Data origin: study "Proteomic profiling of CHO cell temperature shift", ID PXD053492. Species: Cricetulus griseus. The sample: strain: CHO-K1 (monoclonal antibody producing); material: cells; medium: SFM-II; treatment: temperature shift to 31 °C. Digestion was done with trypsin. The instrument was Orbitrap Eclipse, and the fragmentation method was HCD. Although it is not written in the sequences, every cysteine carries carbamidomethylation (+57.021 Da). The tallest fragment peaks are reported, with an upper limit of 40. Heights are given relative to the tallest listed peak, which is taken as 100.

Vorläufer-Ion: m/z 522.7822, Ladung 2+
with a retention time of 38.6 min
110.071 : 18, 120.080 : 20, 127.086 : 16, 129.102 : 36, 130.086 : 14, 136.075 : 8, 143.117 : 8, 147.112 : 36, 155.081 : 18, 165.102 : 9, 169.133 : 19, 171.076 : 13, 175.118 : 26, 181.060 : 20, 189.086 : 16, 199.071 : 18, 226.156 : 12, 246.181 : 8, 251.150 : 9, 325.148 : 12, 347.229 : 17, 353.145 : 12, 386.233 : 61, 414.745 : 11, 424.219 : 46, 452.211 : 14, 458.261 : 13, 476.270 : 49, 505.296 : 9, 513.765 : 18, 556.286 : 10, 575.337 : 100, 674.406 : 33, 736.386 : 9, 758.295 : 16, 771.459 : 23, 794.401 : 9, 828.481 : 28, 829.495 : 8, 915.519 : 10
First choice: ESGPVVETVK (0.99)
Modified residues: none | Calculated monoisotopic mass: 1043.5499 Da | Explained intensity: 64% | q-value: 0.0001 | Precursor neutral mass: 1043.550 Da | Residues the ladder does not order: none
Assigned peaks: 575.337: y5; 386.233: y7(2+); 476.270: y4; 129.102: y1-18; 147.112: y1; 674.406: y6; 828.481: y8; 771.459: y7; 199.071: b2-18; 155.081: int. GP; 347.229: y3; 189.086: a2; 127.086: int. GP-28; 452.211: b5-18; 130.086: y1-17; 458.261: y9(2+); 353.145: b4-18; 414.745: y8(2+); 915.519: y9; 246.181: y2